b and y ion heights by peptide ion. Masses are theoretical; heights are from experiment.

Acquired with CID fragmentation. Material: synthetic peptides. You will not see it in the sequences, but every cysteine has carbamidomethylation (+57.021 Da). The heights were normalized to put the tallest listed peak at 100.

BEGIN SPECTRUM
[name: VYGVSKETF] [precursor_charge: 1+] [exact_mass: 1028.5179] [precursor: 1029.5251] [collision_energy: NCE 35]
320.160;8 b3, 396.177;1 y3, 419.229;10 b4, 506.261;11 b5,
524.271;12 y4, 611.304;26 y5, 634.356;20 b6, 710.372;6 y6,
763.398;100 b7, 767.393;31 y7, 864.446;90 b8, 930.457;8 y8
END SPECTRUM

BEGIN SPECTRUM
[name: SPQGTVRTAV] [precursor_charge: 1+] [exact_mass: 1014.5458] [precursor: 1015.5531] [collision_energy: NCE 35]
290.171;1 y3, 313.151;3 b3, 370.172;6 b4, 446.272;16 y4,
471.220;11 b5, 545.341;22 y5, 570.288;22 b6, 646.388;11 y6,
703.410;65 y7, 726.389;100 b7, 827.437;40 b8, 831.468;49 y8,
898.474;69 b9, 928.521;25 y9
END SPECTRUM

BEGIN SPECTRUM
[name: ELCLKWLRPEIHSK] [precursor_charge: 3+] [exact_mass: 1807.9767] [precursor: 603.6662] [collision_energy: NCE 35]
186.106;1 y3^2+, 234.145;20 y2, 242.648;3 y4^2+, 243.134;5 b2,
307.169;1 y5^2+, 322.675;1 b5^2+, 355.695;2 y6^2+, 371.204;4 y3,
403.165;10 b3, 415.715;2 b6^2+, 433.746;11 y7^2+, 472.257;1 b7^2+,
484.288;19 y4, 490.288;18 y8^2+, 516.249;4 b4, 550.308;22 b8^2+,
583.327;52 y9^2+, 598.834;52 b9^2+, 644.344;2 b5, 647.375;30 y10^2+,
663.355;18 b10^2+, 703.917;57 y11^2+, 710.383;30 y6, 719.897;14 b11^2+,
783.932;100 y12^2+, 788.427;72 b12^2+, 830.423;2 b6, 831.943;92 b13^2+,
866.484;1 y7, 943.507;2 b7, 979.568;1 y8, 1099.608;1 b8,
1165.648;1 y9, 1196.661;1 b9, 1293.743;1 y10, 1325.703;1 b10,
1438.787;1 b11
END SPECTRUM

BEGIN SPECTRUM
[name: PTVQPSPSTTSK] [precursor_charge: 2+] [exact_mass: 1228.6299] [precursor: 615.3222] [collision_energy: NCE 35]
199.108;4 b2, 234.145;1 y2, 298.176;4 b3, 335.193;1 y3,
354.182;1 y7^2+, 402.709;1 y8^2+, 426.235;24 b4, 436.240;1 y4,
466.738;1 y9^2+, 516.272;1 y10^2+, 523.272;1 y5, 523.287;1 b5,
566.796;1 y11^2+, 610.320;1 b6, 620.325;2 y6, 707.357;3 y7,
707.372;3 b7, 794.404;1 b8, 804.410;100 y8, 895.452;1 b9,
932.468;10 y9, 996.500;1 b10, 1031.537;11 y10, 1083.532;2 b11,
1132.584;2 y11
END SPECTRUM